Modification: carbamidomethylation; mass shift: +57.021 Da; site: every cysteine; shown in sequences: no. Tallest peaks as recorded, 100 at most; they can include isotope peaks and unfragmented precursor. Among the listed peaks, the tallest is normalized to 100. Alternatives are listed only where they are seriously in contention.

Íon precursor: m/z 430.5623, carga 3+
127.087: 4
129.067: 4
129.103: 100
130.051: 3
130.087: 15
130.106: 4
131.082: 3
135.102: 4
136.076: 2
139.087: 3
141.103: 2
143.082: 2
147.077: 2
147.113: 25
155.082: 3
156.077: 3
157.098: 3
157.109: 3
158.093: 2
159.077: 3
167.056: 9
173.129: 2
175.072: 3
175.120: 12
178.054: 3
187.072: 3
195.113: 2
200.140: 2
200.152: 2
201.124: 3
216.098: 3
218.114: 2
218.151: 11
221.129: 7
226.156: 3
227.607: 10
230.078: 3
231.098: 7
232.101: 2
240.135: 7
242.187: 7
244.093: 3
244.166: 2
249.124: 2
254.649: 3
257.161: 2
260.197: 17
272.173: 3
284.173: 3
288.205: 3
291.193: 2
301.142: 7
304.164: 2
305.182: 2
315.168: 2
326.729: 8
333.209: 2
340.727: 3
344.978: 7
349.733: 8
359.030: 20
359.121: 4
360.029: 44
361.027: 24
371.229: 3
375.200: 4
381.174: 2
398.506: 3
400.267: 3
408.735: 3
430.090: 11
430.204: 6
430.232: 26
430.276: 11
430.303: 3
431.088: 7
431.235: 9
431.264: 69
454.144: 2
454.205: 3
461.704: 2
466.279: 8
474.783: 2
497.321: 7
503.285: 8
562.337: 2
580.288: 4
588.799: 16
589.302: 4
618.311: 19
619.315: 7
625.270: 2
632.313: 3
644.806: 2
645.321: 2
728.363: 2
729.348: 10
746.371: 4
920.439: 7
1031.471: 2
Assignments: [(147.113, "y(1) +K"), (260.197, "y(2) +L"), (503.285, "y(4) +NE"), (618.311, "y(5) +D"), (746.371, "y(6) +Q"), (920.439, "y(8) +SS"), (588.799, "y(10)(2+) +KQ"), (242.187, "b(2) +IK"), (129.103, "y(1)-H2O"), (130.087, "y(1)-NH3"), (371.229, "y(3)-H2O"), (728.363, "y(6)-H2O"), (729.348, "y(6)-NH3"), (1031.471, "y(9)-NH3"), (580.288, "y(10)-NH3(2+)"), (359.121, "internal DNE"), (130.106, "y(1)-H2O isotope"), (589.302, "y(10)(2+) isotope"), (619.315, "y(5) isotope")]
Candidates, best first:
- IKQSSQDNELK 99%
Chemical formula: C53H92N16O21 | Error: +2.1 ppm | Bond coverage: 8 of 10 | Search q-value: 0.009 | Residues whose order the peaks leave open: N8-E9

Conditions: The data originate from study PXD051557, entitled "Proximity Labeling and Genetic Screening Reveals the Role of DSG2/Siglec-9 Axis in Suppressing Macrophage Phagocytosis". The sample analysed here came from Homo sapiens. Conditions of this sample: strain: A375 melanoma cell line; material: cells; extract: streptavidin enrichment of biotinylated proteins. Enzymatic digestion was performed using trypsin. Fragmentation by HCD; spectra measured on Q Exactive.